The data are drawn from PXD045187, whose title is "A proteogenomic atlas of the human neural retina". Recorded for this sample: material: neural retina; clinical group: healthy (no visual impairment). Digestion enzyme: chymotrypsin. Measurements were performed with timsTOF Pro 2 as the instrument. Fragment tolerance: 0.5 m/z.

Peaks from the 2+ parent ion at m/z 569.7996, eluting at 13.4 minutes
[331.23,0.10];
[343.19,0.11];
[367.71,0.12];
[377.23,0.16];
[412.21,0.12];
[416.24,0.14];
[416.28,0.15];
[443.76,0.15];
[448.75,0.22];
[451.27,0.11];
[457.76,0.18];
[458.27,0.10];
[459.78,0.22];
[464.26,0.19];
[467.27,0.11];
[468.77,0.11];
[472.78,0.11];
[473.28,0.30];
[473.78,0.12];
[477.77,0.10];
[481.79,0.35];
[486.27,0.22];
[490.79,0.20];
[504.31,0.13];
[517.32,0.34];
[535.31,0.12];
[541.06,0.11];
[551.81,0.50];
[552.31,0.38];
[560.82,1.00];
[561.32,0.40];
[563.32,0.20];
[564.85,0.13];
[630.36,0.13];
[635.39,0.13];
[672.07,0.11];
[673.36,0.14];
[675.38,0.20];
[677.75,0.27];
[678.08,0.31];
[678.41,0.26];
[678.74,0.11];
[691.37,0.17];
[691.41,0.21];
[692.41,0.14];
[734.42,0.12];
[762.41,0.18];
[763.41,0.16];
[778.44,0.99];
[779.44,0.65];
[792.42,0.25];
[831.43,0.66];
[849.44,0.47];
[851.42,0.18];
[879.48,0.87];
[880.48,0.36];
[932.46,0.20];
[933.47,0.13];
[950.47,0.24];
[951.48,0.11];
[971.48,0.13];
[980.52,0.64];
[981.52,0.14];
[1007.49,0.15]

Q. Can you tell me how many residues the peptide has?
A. Peptide length = 12 residues.

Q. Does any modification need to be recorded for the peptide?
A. Modifications to report: none.

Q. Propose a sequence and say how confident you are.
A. SATTSKVSSTGL
Posterior probability: 99%

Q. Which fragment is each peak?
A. 560.82: precursor-18^2 | 778.44: y(8) | 879.48: y(9) | 831.43: b(9)-18 | 779.44: y(8) iso1 | 980.52: y(10) | 849.44: b(9) | 880.48: y(9) iso1 | 950.47: b(10) | 691.41: y(7) | 490.79: y(10)^2 | 563.32: y(6) | 932.46: b(10)-18 | 675.38: b(7) | 464.26: y(5) | 762.41: b(8) | 377.23: y(4) | 1007.49: b(11) | 673.36: y(7)-18 | 981.52: y(10) iso1 | 343.19: b(4)-18 | 951.48: b(10) iso1

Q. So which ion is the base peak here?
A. The ion observed at m/z 560.82 is precursor-18^2. It represents the whole peptide after loss of water.

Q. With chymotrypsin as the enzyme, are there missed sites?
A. Missed sites: 0.